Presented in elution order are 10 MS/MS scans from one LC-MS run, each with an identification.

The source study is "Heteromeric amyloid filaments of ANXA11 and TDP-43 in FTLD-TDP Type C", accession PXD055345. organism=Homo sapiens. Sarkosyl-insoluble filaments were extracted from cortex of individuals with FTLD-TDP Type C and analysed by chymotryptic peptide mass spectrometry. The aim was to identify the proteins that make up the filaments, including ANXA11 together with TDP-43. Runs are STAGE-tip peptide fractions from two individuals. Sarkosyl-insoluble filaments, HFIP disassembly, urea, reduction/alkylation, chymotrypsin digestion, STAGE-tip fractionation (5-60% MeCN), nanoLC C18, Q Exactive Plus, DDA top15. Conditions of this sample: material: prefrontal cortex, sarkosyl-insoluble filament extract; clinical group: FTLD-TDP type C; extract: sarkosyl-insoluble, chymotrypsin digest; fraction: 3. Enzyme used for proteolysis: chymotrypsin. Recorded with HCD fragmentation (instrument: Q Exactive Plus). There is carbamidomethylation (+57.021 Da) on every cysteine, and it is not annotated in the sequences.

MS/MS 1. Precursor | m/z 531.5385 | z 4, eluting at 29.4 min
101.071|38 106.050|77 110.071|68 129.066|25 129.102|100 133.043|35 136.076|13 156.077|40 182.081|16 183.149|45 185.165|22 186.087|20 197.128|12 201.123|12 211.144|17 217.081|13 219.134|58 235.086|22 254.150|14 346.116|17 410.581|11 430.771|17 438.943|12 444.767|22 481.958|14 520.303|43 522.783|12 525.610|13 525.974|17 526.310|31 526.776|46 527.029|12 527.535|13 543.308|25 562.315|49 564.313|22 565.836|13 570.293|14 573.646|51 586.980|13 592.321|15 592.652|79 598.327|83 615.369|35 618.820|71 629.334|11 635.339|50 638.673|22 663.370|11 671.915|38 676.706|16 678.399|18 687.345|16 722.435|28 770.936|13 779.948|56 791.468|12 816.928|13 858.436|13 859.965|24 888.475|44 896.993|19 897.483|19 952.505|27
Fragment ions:
* 101.071 = Imm-Q
* 106.050 = y1
* 133.043 = Imm-C(cam)
* 201.123 = y2-H2O
* 219.134 = y2
* 346.116 = internal CGQ
* 410.581 = b12 3+
* 481.958 = b14 3+
* 520.303 = b15 3+
* 527.029 = precursor-NH3 4+
* 565.836 = b11 2+
* 573.646 = b16 3+
* 592.652 = b17 3+
* 615.369 = b12 2+
* 635.339 = b18 3+
* 671.915 = b13 2+
* 722.435 = b14 2+
* 779.948 = b15 2+
* 859.965 = b16 2+
* 888.475 = b17 2+
* 952.505 = b18 2+
First choice: GSKSGRTSKKIVITDCGQLS via the M+1 peak
Assignment confidence: 0.90
Protein match: Peptidyl-prolyl cis-trans isomerase F, mitochondrial (PPIF, P30405)
Order not shown by the fragments: G1-I11

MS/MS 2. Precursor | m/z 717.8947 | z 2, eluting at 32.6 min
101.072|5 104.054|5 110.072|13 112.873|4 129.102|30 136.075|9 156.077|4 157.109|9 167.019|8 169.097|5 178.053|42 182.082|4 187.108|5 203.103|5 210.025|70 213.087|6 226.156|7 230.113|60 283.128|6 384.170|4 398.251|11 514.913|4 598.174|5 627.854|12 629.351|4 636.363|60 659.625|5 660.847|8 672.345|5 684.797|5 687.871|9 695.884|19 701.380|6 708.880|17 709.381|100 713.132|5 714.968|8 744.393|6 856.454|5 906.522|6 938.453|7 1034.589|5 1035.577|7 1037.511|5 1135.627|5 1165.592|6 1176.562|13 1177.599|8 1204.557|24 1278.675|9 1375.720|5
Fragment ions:
* 101.072 = Imm-Q
* 136.075 = Imm-Y
* 182.082 = y1
* 283.128 = y2
* 384.170 = y3
* 398.251 = b3
* 708.880 = precursor-H2O 2+
* 709.381 = precursor-NH3 2+
* 906.522 = b9-NH3
* 938.453 = y9
* 1034.589 = b10-NH3
* 1135.627 = b11-NH3
* 1165.592 = y11
* 1278.675 = y12
First choice: RLQVAARAGQTTY
Assignment confidence: 0.98
Termini: one end was not made by the enzyme
Order not shown by the fragments: A5-Q10

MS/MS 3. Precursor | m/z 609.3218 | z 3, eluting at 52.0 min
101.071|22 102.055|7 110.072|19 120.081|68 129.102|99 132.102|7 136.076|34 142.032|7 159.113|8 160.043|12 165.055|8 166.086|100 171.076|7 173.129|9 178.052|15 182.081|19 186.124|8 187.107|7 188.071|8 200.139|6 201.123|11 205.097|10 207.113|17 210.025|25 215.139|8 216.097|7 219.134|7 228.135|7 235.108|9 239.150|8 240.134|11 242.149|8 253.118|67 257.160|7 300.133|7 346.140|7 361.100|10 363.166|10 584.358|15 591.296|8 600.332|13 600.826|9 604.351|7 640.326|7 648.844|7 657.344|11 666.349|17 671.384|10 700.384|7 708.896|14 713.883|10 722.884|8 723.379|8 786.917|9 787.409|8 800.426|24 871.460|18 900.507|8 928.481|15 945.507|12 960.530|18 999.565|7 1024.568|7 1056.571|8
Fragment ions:
* 101.071 = Imm-Q
* 102.055 = Imm-E
* 120.081 = Imm-F
* 166.086 = y1
* 173.129 = internal LS-CO
* 186.124 = a2
* 201.123 = internal LS
* 215.139 = internal TL
* 216.097 = internal QS
* 235.108 = y2-H2O
* 242.149 = internal IQ
* 253.118 = y2
* 257.160 = internal AGK
* 363.166 = y3-H2O
* 584.358 = b5
* 657.344 = b13-H2O 2+
* 666.349 = b13 2+
* 671.384 = b6
* 713.883 = b14-H2O 2+
* 722.884 = b14 2+
* 786.917 = b15 2+
* 800.426 = b7
* 871.460 = b8
* 928.481 = b9
* 1056.571 = b10
First choice: VNRTLSEAGKSTSIQSF via the M+1 peak
Assignment confidence: 0.99
Protein match: Plastin-3 (PLS3, P13797)
Order not shown by the fragments: V1-L5, S11-S13

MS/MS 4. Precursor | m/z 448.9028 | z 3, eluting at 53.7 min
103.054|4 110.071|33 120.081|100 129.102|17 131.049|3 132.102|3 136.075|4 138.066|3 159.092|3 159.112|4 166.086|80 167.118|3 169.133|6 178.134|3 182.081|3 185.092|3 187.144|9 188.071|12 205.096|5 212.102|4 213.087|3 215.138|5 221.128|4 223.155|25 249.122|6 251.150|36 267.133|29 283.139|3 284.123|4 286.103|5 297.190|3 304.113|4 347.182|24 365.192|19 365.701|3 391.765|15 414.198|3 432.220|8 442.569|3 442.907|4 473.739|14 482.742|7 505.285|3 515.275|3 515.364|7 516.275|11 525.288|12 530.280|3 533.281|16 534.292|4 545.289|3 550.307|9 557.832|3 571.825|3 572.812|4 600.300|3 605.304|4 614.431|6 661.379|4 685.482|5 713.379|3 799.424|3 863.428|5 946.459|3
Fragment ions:
* 110.071 = Imm-H
* 120.081 = Imm-F
* 166.086 = y1
* 187.144 = internal TI-CO
* 212.102 = internal NP
* 215.138 = internal TI
* 223.155 = a2
* 249.122 = y2-H2O
* 251.150 = b2
* 267.133 = y2
* 283.139 = internal NPA
* 286.103 = internal SDT-H2O
* 297.190 = internal PAK
* 304.113 = internal SDT
* 347.182 = b3-H2O
* 365.192 = b3
* 365.701 = b7-H2O 2+
* 432.220 = b8 2+
* 442.569 = precursor-H2O 3+
* 442.907 = precursor-H2O 3+ iso1
* 473.739 = b9-H2O 2+
* 482.742 = b9 2+
* 505.285 = a5
* 515.275 = b5-H2O
* 516.275 = b5-H2O iso1
* 530.280 = b10-H2O 2+
* 533.281 = b5
* 600.300 = internal PAKSDT
* 661.379 = b6
* 863.428 = b8
First choice: HLNPAKSDTITF via the M+1 peak
Assignment confidence: 0.99
Protein match: Carnitine O-palmitoyltransferase 2, mitochondrial (CPT2, P23786)
Order not shown by the fragments: H1-L2, P4-A5, S7-D8

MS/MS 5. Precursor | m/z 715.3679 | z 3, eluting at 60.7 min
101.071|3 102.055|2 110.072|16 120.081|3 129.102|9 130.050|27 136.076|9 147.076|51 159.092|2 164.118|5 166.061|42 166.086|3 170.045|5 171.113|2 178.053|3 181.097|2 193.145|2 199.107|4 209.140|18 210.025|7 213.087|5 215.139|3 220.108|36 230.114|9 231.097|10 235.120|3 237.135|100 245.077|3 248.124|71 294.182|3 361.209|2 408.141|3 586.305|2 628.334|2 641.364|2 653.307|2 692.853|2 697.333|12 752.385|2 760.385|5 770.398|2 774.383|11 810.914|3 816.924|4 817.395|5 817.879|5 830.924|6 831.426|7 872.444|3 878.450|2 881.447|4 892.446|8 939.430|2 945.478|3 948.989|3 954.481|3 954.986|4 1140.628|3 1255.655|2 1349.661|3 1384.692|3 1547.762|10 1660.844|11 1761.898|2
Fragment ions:
* 101.071 = Imm-Q
* 102.055 = Imm-E
* 110.072 = Imm-H
* 130.050 = y1-NH3
* 136.076 = Imm-Y
* 147.076 = y1
* 171.113 = internal PT-CO
* 181.097 = internal PT-H2O
* 199.107 = internal PT
* 209.140 = a2
* 215.139 = internal TL
* 230.114 = y2-H2O
* 231.097 = y2-NH3
* 235.120 = internal HP
* 237.135 = b2
* 245.077 = internal DE
* 248.124 = y2
* 361.209 = y3
* 408.141 = internal DEY
* 641.364 = internal PTLSNK
* 810.914 = b14 2+
* 892.446 = b15 2+
* 945.478 = y16-H2O 2+
* 948.989 = b16 2+
* 954.481 = y16 2+
* 954.986 = y16 2+ iso1
First choice: VHPTLSNKEKEIDEYITQ
Assignment confidence: 0.90
Protein match: Receptor expression-enhancing protein 2 (REEP2, Q9BRK0)
Termini: one end was not made by the enzyme
Order not shown by the fragments: V1-H2, P3-E14

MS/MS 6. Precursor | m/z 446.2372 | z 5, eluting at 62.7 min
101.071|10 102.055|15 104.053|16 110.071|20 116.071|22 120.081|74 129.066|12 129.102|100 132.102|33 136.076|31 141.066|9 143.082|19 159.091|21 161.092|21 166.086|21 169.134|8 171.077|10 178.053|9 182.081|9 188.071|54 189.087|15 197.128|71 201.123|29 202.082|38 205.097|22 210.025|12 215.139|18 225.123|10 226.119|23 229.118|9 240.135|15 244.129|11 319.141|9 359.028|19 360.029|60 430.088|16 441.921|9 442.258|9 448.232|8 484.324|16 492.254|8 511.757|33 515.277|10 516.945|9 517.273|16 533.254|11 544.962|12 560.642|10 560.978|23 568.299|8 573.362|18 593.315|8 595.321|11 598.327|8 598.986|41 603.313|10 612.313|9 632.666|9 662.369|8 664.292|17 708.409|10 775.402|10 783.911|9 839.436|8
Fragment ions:
* 101.071 = Imm-Q
* 102.055 = a1
* 104.053 = Imm-M
* 136.076 = Imm-Y
* 182.081 = y1
* 215.139 = a2
* 225.123 = b2-H2O
* 441.921 = y10 3+
* 442.258 = y10 3+ iso1
* 560.642 = y13 3+
* 560.978 = y13 3+ iso1
* 595.321 = y4
* 598.327 = y9 2+
* 598.986 = y14 3+
* 632.666 = y15 3+
* 662.369 = y10 2+
* 708.409 = y5
* 775.402 = y12-NH3 2+
* 783.911 = y12 2+
* 839.436 = y6
First choice: ELSTDLQDKKVEMLERKY via the M+2 peak
Assignment confidence: 0.99
Protein match: IQ motif and SEC7 domain-containing protein 2 (IQSEC2, Q5JU85)
Order not shown by the fragments: E1-S3, Q7-D8, K10-E12, E15-K17

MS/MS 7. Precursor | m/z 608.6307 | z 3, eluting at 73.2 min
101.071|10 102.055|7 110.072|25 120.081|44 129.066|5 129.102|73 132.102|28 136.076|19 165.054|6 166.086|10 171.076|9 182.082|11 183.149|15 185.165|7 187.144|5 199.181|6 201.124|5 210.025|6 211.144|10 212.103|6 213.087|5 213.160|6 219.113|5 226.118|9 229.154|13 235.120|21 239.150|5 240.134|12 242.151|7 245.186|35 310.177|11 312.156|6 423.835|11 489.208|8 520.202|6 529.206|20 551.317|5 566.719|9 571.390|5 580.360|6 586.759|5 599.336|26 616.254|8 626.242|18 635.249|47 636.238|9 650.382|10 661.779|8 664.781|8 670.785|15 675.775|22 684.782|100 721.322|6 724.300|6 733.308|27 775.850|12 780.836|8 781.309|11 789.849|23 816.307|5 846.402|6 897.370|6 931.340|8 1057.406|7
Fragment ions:
* 102.055 = Imm-E
* 110.072 = Imm-H
* 132.102 = y1
* 183.149 = internal PI-CO
* 211.144 = internal PI
* 213.087 = internal PD
* 235.120 = b2
* 245.186 = y2
* 312.156 = internal PDV
* 520.202 = b8-H2O 2+
* 529.206 = b8 2+
* 626.242 = b10-H2O 2+
* 635.249 = b10 2+
* 675.775 = b11-H2O 2+
* 684.782 = b11 2+
* 724.300 = b12-H2O 2+
* 733.308 = b12 2+
* 780.836 = b13-H2O 2+
* 789.849 = b13 2+
* 846.402 = b14 2+
* 897.370 = b7
* 1057.406 = b8
First choice: HPEVCHHCPDVPILL via the M+1 peak
Assignment confidence: 0.99
Protein match: Rho-related GTP-binding protein RhoG (RHOG, P84095)
Order not shown by the fragments: H1-P2, E3-H7, P9-D10

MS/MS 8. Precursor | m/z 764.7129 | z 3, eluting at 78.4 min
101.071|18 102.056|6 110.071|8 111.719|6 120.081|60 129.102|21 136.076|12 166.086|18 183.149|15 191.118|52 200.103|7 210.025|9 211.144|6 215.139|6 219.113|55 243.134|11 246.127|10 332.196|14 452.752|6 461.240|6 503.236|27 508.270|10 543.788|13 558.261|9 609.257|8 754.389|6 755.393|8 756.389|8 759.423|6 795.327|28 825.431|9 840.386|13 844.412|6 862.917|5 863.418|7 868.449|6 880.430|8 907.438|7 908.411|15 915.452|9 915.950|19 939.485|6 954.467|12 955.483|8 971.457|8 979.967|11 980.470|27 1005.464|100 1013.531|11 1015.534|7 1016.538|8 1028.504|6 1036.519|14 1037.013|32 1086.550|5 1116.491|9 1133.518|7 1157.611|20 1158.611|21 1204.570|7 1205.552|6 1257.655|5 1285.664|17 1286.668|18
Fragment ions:
* 101.071 = Imm-Q
* 102.056 = Imm-E
* 120.081 = Imm-F
* 166.086 = y1
* 183.149 = internal PL-CO
* 191.118 = a2
* 200.103 = internal QA
* 211.144 = internal PL
* 215.139 = internal LE-CO
* 219.113 = b2
* 243.134 = internal LE
* 332.196 = b3
* 461.240 = b4
* 503.236 = y9 2+
* 508.270 = b9 2+
* 543.788 = b10 2+
* 558.261 = y10-H2O 2+
* 609.257 = y5
* 759.423 = b7
* 795.327 = y7
* 844.412 = y15 2+
* 908.411 = y8
* 915.452 = y17 2+
* 915.950 = y17 2+ iso1
* 971.457 = y18-NH3 2+
* 979.967 = y18 2+
* 980.470 = y18 2+ iso1
* 1005.464 = y9
* 1015.534 = b9
* 1016.538 = b9 iso1
* 1036.519 = y19 2+
* 1037.013 = y19 2+ iso1
* 1116.491 = y10-NH3
* 1133.518 = y10
* 1157.611 = b11
* 1158.611 = b11 iso1
* 1204.570 = y11
* 1285.664 = b12
* 1286.668 = b12 iso1
First choice: AFLEAARQQAAQPLGERDGDF via the M+2 peak
Assignment confidence: 0.99
Protein match: Ethanolamine-phosphate cytidylyltransferase (PCYT2, Q99447)
Order not shown by the fragments: A1-F2, G15-E16, R17-D20

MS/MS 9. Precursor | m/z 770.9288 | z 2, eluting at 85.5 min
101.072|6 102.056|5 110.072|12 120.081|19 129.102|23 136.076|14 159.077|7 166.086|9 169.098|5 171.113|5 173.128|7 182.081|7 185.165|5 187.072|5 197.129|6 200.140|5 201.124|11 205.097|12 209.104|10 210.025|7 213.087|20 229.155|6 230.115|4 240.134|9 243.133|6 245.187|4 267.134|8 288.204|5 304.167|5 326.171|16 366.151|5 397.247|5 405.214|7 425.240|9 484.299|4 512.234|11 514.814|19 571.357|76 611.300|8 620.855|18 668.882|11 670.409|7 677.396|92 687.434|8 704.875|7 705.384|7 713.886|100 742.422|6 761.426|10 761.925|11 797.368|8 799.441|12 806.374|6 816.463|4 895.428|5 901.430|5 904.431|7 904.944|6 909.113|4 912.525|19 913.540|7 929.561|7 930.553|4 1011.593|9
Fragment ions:
* 102.056 = Imm-E
* 159.077 = a2
* 187.072 = b2
* 213.087 = internal PD
* 243.133 = internal LE
* 288.204 = y2
* 326.171 = internal PDL
* 425.240 = internal PDLV
* 484.299 = y4-NH3
* 512.234 = b5
* 514.814 = y9 2+
* 571.357 = y10 2+
* 611.300 = b6
* 668.882 = y12-NH3 2+
* 670.409 = y6-NH3
* 677.396 = y12 2+
* 687.434 = y6
* 704.875 = b13 2+
* 761.426 = precursor-H2O 2+
* 761.925 = precursor-NH3 2+
* 799.441 = y7-NH3
* 816.463 = y7
* 912.525 = y8-NH3
* 929.561 = y8
* 1011.593 = y9-NH3
First choice: GEPDLVLEVSGRRL via the M+1 peak
Assignment confidence: 0.99
Protein match: Kelch repeat and BTB domain-containing protein 11 (KBTBD11, O94819)
Order not shown by the fragments: G1-E2, P3-D4, V9-R12

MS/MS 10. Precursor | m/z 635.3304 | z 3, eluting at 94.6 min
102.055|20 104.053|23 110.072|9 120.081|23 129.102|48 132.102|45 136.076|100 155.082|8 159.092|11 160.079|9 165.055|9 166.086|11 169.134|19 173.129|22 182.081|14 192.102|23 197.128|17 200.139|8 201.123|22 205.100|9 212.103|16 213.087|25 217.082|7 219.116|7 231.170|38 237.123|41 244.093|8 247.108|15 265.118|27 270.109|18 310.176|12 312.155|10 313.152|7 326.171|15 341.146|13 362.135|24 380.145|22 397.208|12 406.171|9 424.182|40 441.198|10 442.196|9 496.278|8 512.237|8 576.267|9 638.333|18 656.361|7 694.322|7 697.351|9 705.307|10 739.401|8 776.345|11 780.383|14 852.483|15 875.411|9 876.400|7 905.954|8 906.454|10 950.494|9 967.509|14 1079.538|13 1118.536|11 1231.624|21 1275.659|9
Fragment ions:
* 102.055 = Imm-E
* 132.102 = y1
* 136.076 = Imm-Y
* 231.170 = y2
* 237.123 = a2
* 244.093 = internal DGA
* 247.108 = b2-H2O
* 265.118 = b2
* 270.109 = internal PDG
* 312.155 = internal DPV
* 326.171 = internal PVE
* 341.146 = internal PDGA
* 362.135 = b3-H2O
* 380.145 = b3
* 397.208 = internal PVEA
* 441.198 = internal DPVE
* 442.196 = internal PDGAT
* 496.278 = internal PVEAV
* 576.267 = b5
* 705.307 = b6
* 776.345 = b7
* 875.411 = b8
* 1118.536 = b10
* 1231.624 = b11
First choice: YTDPVEAVKDIPDGATVL via the M+1 peak
Assignment confidence: 0.99
Protein match: Succinyl-CoA:3-ketoacid coenzyme A transferase 1, mitochondrial (OXCT1, P55809)
Order not shown by the fragments: Y1-T2, P4-V5, K9-D10, P12-T16